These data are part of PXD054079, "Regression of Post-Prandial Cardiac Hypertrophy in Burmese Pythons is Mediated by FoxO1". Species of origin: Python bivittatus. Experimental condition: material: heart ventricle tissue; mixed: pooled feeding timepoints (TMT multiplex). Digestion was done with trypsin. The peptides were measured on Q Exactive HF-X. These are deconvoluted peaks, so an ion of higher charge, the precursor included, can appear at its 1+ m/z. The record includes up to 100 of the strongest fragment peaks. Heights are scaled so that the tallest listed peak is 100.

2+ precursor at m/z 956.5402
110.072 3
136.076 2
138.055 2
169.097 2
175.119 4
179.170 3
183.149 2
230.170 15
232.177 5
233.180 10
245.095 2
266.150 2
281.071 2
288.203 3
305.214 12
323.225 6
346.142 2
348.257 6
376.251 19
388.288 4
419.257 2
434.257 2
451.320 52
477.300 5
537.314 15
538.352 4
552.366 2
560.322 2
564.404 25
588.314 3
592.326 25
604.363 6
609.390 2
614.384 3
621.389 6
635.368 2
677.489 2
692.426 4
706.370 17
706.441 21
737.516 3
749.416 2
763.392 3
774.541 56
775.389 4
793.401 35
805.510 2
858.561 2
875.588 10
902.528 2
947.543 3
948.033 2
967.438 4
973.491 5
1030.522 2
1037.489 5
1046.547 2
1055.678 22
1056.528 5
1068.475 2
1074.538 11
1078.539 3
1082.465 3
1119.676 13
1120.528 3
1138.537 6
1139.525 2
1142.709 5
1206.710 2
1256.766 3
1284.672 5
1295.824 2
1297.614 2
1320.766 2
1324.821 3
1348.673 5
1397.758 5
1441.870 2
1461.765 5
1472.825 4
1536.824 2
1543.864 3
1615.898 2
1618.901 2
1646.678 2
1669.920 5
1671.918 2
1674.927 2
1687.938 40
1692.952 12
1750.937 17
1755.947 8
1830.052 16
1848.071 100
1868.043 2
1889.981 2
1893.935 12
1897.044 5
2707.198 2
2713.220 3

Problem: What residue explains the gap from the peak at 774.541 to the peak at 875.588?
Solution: The step is 101.047; threonine (T) has residue mass 101.048 and matches it.

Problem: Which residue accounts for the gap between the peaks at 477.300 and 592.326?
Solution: They sit 115.026 apart, and that matches aspartate (D) (residue mass 115.027).

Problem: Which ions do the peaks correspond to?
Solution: 451.320 (y1); 564.404 (y2); 677.489 (y3); 774.541 (y4); 875.588 (y5); 1119.676 (y7); 1206.710 (y8); 1536.824 (y11); 376.251 (b1); 477.300 (b2); 592.326 (b3); 706.370 (b4); 793.401 (b5); 1037.489 (b7); 1138.537 (b8); 1348.673 (b10); 1461.765 (b11); 858.561 (y5-17); 1055.678 (y7-64); 1142.709 (y8-64); 1472.825 (y11-64); 775.389 (b5-18); 973.491 (b7-64); 1074.538 (b8-64); 1120.528 (b8-18); 1284.672 (b10-64); 1397.758 (b11-64); 348.257 (a1); 948.033 (precursor-17(2+)); 346.142 (int. PM(ox)T); 305.214 (intact tag)

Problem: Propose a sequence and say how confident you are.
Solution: {"(tmtpro)-ATDNSPM(ox)TPILK(tmtpro)": 0.99}